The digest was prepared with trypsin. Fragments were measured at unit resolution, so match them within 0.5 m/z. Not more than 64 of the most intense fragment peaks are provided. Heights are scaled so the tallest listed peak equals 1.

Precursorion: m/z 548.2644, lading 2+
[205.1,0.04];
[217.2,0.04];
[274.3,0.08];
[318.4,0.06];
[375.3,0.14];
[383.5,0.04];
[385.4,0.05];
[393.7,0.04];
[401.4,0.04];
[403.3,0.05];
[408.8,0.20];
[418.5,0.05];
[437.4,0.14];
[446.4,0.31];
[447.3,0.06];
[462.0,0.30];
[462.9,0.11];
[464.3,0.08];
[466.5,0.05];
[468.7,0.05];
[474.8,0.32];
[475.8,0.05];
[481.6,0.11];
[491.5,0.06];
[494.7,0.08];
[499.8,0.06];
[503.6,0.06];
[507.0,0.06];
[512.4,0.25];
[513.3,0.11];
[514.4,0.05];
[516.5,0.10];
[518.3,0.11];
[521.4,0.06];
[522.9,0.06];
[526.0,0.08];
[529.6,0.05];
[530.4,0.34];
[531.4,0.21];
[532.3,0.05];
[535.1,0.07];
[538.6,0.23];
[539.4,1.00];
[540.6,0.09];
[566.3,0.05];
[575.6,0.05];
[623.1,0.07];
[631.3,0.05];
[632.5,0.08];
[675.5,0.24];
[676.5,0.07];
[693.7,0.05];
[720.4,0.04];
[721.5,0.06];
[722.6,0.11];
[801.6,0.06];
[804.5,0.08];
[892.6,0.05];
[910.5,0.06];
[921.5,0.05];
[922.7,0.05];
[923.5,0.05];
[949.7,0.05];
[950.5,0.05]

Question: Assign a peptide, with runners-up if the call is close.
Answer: FGSEYHTVR [0.99]

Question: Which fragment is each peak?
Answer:
274.3 y2 +VR
375.3 y3 +T
512.4 y4 +H
675.5 y5 +Y
446.4 y7^2 +SE
474.8 y8^2 +G
205.1 b2 +FG
721.5 b6
921.5 b8 +TV
437.4 y7-H2O^2
403.3 b4-H2O
566.3 b5-H2O
539.4 parent-H2O^2
513.3 y4+i
676.5 y5+i

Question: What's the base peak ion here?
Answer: That's parent-H2O^2 at m/z 539.4, in other words the whole peptide after loss of water.